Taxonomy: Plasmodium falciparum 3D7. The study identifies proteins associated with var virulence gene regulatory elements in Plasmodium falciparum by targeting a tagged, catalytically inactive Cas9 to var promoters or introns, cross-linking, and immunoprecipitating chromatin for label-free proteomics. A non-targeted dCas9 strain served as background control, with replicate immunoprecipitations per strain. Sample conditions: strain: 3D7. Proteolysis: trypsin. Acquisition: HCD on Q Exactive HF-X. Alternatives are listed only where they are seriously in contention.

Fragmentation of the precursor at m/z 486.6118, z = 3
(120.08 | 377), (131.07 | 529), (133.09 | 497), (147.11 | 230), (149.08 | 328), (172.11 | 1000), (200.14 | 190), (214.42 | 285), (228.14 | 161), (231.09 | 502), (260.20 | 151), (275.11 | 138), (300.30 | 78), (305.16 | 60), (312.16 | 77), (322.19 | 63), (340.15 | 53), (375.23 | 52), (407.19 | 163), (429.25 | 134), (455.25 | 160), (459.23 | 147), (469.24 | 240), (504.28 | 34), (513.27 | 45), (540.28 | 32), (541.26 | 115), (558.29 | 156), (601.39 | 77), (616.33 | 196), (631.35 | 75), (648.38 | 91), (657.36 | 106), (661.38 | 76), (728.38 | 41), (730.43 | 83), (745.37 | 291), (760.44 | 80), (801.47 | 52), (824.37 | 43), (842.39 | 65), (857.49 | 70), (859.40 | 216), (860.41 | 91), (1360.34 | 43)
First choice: KSDLNVAEIIDIK (confidence 90%)
Modified residues: none
Precursor error: -0.1 ppm
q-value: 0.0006
Protein match: Eukaryotic translation initiation factor 2A (PF3D7_1438000, Q8IL87)
Species: Plasmodium falciparum
Fragment ions: 147.11 (y1), 558.29 (b5), 260.20 (y2), 541.26 (b5-NH3), 657.36 (b6), 730.43 (y6), 601.39 (y5), 375.23 (y3), 801.47 (y7), 728.38 (b7), 540.28 (b5-H2O)